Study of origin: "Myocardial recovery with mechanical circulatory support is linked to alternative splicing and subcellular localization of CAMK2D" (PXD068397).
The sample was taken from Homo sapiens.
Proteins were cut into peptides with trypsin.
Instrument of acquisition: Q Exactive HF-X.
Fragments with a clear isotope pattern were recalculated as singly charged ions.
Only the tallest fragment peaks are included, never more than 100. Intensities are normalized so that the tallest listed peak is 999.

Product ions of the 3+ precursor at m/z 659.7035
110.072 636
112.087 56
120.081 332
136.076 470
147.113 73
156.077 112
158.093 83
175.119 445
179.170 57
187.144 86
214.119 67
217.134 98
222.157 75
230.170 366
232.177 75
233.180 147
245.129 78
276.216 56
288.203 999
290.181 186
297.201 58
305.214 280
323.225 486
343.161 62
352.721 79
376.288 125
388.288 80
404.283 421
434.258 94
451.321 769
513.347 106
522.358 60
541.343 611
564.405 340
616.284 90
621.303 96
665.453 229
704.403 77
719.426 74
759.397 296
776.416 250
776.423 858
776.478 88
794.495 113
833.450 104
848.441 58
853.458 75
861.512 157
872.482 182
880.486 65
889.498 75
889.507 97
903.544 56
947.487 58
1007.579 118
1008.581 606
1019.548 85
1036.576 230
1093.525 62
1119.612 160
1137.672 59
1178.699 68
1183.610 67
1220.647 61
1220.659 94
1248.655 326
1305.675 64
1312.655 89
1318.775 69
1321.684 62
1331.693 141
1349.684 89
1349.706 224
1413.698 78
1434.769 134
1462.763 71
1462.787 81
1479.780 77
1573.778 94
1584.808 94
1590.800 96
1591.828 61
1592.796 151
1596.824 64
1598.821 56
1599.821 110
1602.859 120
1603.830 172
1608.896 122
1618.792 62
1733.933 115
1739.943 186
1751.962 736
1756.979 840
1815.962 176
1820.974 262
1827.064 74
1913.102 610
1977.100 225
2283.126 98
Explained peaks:
- 451.321: y1
- 564.405: y2
- 665.453: y3
- 794.495: y4
- 776.423: b4
- 889.507: b5
- 1036.576: b6
- 1183.610: b7
- 1312.655: b8
- 1413.698: b9
- 776.478: y4-18
- 759.397: b4-17
- 872.482: b5-17
- 1019.548: b6-17
- 1119.612: b7-64
- 1248.655: b8-64
- 1349.706: b9-64
- 1462.787: b10-64
- 861.512: a5
- 1008.581: a6
- 1977.100: p
- 112.087: immonium R-17
- 120.081: immonium F
- 305.214: cleaved tag
Proposed peptide: [TMTpro]-AREDIFM[Oxidation]ETLK[TMTpro]
How sure: 99%
PTMs: a TMTpro tag on the N-terminus, oxidation on M7 and a TMTpro tag on K11; Molecular formula: C75[13C]14H147N17[15N]4O26S; Calculated monoisotopic mass: 1976.0898 Da; Precursor error: -0.6 ppm; Bond coverage: 7 of 10; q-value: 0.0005; Protein: Zinc-alpha-2-glycoprotein (AZGP1, P25311); Position in protein: 92-102; Taxon: Homo sapiens; Precursor neutral mass: 1976.089 Da